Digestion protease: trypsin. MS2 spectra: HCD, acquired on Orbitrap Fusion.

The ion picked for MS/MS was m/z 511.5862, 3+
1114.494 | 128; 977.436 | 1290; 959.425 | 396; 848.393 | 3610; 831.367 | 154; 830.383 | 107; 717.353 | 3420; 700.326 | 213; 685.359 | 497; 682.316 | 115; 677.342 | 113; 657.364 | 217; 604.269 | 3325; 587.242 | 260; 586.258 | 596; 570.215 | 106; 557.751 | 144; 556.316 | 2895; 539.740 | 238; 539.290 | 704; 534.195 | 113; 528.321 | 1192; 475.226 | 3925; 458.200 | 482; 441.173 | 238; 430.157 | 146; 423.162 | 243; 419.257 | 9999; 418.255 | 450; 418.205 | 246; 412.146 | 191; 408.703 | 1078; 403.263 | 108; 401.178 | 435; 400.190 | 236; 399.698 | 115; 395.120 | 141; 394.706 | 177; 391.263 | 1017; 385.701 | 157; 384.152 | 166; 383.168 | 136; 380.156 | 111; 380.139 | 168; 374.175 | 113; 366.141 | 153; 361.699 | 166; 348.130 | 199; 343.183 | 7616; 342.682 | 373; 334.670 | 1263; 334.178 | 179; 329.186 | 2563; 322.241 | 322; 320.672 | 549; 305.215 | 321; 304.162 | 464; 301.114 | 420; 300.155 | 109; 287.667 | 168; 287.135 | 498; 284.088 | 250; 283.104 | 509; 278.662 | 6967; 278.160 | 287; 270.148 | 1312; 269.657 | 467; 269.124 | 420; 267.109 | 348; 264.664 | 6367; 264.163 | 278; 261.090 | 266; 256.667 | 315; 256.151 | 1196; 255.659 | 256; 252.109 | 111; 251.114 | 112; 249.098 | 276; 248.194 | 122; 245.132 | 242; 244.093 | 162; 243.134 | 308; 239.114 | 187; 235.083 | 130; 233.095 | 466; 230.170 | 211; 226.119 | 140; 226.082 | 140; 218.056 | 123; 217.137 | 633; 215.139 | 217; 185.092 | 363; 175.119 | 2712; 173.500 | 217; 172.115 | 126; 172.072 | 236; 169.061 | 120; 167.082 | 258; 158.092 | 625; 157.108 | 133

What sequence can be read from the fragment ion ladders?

For precursor m/z 511.5862 and charge 3+: neutral mass 1531.737 Da.

y-ion series, C-terminus onward, starting at 19.018 (water plus a proton):
y1 175.119: +156.101 = R
y2 304.162: +129.043 = E
y3 418.205: +114.043 = N
y4 475.226: +57.021 = G
y5 604.269: +129.043 = E
y6 717.353: +113.084 = L/I
y7 848.393: +131.040 = M
y8 977.436: +129.043 = E
y9 1114.494: +137.058 = H
What is left from the last y ion to MH+: 418.25 = N with the terminal +304.21

b series, reading in from the N-terminus, initial value a proton (1.007):
b1 419.257: +418.250 = N with the terminal +304.21
b2 556.316: +137.059 = H
b3 685.359: +129.043 = E

The peptide (+304.21)-NHEMLEGNER is the match, with a theoretical mass of 1531.737 Da. The mass differences alone cannot distinguish L from I.

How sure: confident
Peak labels:
157.108 y1-H2O
158.092 y1-NH3
172.072 internal GN
175.119 y1
215.139 internal LE-CO
217.137 internal ML-CO
226.082 internal NE-H2O
233.095 internal EM-CO
239.114 internal HE-CO
243.134 internal LE
244.093 internal NE
245.132 internal ML
249.098 internal HE-H2O
261.090 internal EM
267.109 internal HE
269.657 b2-H2O++
270.148 b2-NH3++
278.662 b2++
283.104 internal EGN-H2O
287.135 y2-NH3
300.155 internal LEG
301.114 internal EGN
304.162 y2
305.215 cleaved tag
334.178 b3-H2O++
334.670 b3-NH3++
343.183 b3++
374.175 internal EML
391.263 a1
399.698 b4-H2O++
400.190 y3-H2O
401.178 y3-NH3
408.703 b4++
418.205 y3
419.257 b1
430.157 internal EGNE
458.200 y4-NH3
475.226 y4
528.321 a2
539.290 b2-NH3
556.316 b2
557.751 y9++
586.258 y5-H2O
587.242 y5-NH3
604.269 y5
657.364 a3
685.359 b3
700.326 y6-NH3
717.353 y6
830.383 y7-H2O
831.367 y7-NH3
848.393 y7
959.425 y8-H2O
977.436 y8
1114.494 y9